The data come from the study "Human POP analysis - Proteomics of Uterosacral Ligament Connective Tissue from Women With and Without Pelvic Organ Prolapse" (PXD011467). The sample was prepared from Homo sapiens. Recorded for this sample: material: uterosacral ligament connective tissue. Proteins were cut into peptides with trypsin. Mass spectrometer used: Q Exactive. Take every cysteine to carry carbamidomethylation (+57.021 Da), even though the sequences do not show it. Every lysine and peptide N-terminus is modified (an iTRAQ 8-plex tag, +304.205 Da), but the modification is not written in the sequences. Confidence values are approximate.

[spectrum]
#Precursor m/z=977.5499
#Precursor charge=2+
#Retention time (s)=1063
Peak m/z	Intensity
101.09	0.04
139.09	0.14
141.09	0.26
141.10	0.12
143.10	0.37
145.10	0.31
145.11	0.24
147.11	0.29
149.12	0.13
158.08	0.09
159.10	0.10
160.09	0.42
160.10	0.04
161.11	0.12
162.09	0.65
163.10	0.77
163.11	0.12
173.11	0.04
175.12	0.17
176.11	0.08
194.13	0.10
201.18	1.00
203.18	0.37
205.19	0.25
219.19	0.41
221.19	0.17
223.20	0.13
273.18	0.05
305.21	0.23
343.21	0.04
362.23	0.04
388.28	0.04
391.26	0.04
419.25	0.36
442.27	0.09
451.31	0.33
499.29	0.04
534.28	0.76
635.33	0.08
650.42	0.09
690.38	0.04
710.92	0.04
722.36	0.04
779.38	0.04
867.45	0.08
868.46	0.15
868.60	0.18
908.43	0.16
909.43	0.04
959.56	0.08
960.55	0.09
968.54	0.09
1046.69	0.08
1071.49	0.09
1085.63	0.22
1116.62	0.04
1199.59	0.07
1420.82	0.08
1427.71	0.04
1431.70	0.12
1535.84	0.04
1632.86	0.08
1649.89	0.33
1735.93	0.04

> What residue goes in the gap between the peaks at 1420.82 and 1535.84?
Between the peaks lies a gap of 115.02, matching aspartate (D), for which the residue mass is 115.03.

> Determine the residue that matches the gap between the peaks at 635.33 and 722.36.
Observed difference: 87.03. Matching residue: serine (S). Residue mass: 87.03.

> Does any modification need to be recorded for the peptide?
No reportable modification.

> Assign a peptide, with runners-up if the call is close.
NDTSGEYKK (confidence 99%)

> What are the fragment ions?
whole tag = 305.21, a1 = 391.26, b1 = 419.25, y1 = 451.31, b2 = 534.28, b3 = 635.33, y7(2+) = 710.92, b4 = 722.36, b5 = 779.38, b6 = 908.43, precursor-H2O(2+) = 968.54, y3 = 1046.69, b7 = 1071.49, y7 = 1420.82, y8 = 1535.84

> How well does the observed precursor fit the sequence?
By calculation the m/z is 977.5540, which means an error of -4.2 ppm.